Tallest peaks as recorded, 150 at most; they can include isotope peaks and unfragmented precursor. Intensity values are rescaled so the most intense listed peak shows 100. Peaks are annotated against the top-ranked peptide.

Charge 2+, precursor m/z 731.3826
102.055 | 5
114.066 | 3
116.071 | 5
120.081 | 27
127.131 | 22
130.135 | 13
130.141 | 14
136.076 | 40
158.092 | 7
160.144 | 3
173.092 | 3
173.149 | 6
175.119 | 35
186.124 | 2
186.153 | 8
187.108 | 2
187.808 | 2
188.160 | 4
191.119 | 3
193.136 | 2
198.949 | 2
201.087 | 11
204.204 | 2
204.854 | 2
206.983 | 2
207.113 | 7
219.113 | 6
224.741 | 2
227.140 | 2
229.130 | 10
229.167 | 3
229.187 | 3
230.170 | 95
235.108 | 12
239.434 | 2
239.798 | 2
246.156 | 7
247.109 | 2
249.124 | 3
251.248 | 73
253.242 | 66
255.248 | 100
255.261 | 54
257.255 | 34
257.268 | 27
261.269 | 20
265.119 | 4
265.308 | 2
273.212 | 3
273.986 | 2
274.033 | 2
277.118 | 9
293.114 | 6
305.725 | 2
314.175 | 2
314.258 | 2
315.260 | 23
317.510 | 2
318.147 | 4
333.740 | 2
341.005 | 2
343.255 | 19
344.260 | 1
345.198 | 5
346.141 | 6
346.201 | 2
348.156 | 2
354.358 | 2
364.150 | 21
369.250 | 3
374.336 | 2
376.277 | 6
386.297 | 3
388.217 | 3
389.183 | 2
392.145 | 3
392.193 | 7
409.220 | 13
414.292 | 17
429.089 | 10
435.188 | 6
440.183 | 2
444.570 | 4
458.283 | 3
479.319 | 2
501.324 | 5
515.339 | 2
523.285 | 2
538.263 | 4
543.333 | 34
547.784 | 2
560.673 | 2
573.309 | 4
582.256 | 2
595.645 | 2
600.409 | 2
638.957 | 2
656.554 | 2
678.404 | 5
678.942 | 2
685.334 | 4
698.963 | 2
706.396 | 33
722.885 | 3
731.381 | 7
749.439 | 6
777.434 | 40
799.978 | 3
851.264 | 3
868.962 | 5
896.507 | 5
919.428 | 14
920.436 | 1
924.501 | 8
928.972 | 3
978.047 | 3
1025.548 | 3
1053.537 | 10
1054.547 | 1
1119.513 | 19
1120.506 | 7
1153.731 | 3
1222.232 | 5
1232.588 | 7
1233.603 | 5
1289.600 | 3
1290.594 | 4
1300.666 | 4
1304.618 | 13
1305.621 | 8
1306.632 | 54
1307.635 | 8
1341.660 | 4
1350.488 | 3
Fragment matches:
102.055	imm. E
120.081	imm. F
127.131	reporter ion
130.135	reporter ion
130.141	reporter ion
136.076	imm. Y
158.092	y1-NH3
175.119	y1
229.130	y2-NH3
230.170	whole tag
246.156	y2
315.260	a1
343.255	b1
344.260	b1 iso1
346.141	int AEY-H2O
348.156	int AFE
364.150	int AEY
386.297	a2
392.193	y3-NH3
409.220	y3
414.292	b2
435.188	int AEYA
440.183	int FEY
515.339	a3
538.263	y4
543.333	b3
678.404	a4
685.334	y5
706.396	b4
731.381	p(2+)
749.439	a5
777.434	b5
896.507	a6
919.428	y7
920.436	y7 iso1
924.501	b6
1025.548	a7
1053.537	b7
1054.547	b7 iso1
1119.513	y9
1120.506	y9 iso1
Sequence: [TMT6plex]-IAEYAFEYAR
Chance of being right: 99%
Elemental formula: C66[13C]4H101N14[15N]O19
Mass error: +0.3 ppm
Backbone bonds with an ion: 9 of 9
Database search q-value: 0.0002
Protein: Isocitrate dehydrogenase [NAD] subunit, mitochondrial (IDH3A, A0A3Q2C8Y4)
Protein positions: 179-188
Observed mass: 1460.751 Da

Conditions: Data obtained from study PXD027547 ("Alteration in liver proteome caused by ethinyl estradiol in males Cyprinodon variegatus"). The sample comes from Cyprinodon variegatus. Recorded for this sample: run type: fraction series; material: liver; sex: male; TMT mix: 5 ethinyl estradiol 100 ng/L pools and 5 solvent control (DMSO) pools; time: 7 days exposure. Protein digestion was performed with trypsin. Which instrument? LTQ Orbitrap Elite.